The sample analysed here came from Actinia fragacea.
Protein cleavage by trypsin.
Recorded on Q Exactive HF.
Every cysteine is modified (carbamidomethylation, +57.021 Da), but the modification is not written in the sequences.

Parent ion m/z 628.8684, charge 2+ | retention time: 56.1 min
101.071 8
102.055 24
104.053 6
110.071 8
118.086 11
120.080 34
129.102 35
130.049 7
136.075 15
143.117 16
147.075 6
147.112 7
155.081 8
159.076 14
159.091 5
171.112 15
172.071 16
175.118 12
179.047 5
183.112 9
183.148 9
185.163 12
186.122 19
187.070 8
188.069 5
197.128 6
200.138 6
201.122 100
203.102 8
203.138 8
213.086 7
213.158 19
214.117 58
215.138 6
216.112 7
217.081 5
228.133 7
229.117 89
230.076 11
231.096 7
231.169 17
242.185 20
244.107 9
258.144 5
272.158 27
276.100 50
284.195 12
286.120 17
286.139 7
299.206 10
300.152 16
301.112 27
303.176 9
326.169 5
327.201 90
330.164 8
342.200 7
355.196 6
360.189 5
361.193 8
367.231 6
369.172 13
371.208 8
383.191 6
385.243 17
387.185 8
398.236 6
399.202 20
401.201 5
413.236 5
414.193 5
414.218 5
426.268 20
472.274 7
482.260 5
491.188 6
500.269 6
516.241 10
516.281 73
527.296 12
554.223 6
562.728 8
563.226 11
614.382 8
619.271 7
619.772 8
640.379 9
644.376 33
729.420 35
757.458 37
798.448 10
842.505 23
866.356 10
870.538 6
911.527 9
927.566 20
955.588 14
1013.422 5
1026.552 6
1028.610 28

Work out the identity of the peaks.
118.086: y1, 231.169: y2, 516.281: y5, 644.376: y6, 757.458: y7, 870.538: y8, 927.566: y9, 1028.610: y10, 229.117: b2, 330.164: b3, 387.185: b4, 500.269: b5, 1026.552: b10, 213.158: y2-H2O, 369.172: b4-H2O, 482.260: b5-H2O, 201.122: a2, 472.274: a5, 272.158: internal-TGI, 284.195: internal-GIL, 286.120: internal-PGM, 385.243: internal-TGIL, 399.202: internal-PGML, 401.201: internal-ETGI, 414.218: internal-KPGM, 102.055: imm(E), 104.053: imm(M)

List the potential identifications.
VETGILKPGMLV - 99%

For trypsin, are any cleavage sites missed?
None present.

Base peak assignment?
That's a2 at m/z 201.122, in other words the first 2 residues (VE), charge 1+, minus CO.